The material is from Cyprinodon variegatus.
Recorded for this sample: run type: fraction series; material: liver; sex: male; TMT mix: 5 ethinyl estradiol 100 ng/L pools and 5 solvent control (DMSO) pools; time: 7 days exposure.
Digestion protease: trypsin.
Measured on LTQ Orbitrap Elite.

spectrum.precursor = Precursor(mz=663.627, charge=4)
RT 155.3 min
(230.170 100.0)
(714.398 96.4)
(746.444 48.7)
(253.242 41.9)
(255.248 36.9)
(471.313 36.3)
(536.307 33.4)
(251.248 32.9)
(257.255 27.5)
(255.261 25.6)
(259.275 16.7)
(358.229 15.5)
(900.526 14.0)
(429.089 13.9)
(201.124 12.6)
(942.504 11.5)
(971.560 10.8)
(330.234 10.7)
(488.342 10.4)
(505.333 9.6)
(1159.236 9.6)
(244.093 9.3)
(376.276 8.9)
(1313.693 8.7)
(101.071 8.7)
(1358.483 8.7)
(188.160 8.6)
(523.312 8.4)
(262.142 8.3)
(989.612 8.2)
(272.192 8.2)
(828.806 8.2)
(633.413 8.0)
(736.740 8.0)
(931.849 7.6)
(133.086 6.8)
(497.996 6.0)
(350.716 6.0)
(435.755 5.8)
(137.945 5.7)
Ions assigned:
| m/z | ion |
|---|---|
| 376.276 | y1 +K(tmt) |
| 536.307 | y2 +C(cam) |
| 746.444 | y4 +PL |
| 358.229 | b2 +(tmt)-GA |
| 471.313 | b3 +L |
| 714.398 | b5 +QD |
| 942.504 | b7 +ID |
| 330.234 | a2 |
| 101.071 | Q immonium |
| 230.170 | cleaved tag |
Suggested sequence: (tmt)-GALQDIDQMSLFK(tmt)PLC(cam)K(tmt)
Confidence in the match: 0.90
Close rivals: none found
Molecular formula: C110[13C]12H202N25[15N]3O32S2
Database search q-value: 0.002
Observed mass: 2650.479 Da
Order not fixed by the main ion series: G1-A2, Q4-D5, I6-D7, Q8-K13, P14-L15